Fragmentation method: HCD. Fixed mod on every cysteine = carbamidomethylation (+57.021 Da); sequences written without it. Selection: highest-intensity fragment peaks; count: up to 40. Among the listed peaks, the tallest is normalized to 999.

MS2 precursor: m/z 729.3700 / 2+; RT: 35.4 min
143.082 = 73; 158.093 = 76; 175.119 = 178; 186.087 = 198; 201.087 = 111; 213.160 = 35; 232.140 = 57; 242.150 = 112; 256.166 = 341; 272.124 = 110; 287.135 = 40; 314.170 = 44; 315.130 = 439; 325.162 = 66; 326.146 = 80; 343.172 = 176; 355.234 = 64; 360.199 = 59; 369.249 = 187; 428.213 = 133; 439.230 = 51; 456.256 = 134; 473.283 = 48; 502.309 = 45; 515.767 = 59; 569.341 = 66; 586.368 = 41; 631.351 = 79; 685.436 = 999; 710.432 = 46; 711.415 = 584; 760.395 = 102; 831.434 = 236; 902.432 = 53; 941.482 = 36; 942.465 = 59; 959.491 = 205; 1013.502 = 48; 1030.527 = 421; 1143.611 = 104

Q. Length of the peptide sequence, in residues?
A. The peptide has 13 residues.

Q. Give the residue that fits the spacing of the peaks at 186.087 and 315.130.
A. Taking the difference yields 129.043, in agreement with glutamate (E), residue mass 129.043.

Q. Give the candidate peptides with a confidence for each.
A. [Carbamyl]-AAEIAQAEEQARK [99%]

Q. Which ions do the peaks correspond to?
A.
502.31: y4
631.35: y5
760.40: y6
831.43: y7
959.49: y8
1030.53: y9
515.77: y9 2+
1143.61: y10
186.09: b2
315.13: b3
428.21: b4
941.48: y8-H2O
942.47: y8-NH3
1013.50: y9-NH3
158.09: a2
287.14: a3
314.17: internal-AEI

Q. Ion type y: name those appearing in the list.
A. y4, y5, y6, y7, y8, y9 and y10.

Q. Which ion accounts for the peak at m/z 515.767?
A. That's y9 2+ at m/z 515.767, in other words the last 9 residues (AQAEEQARK), charge 2+.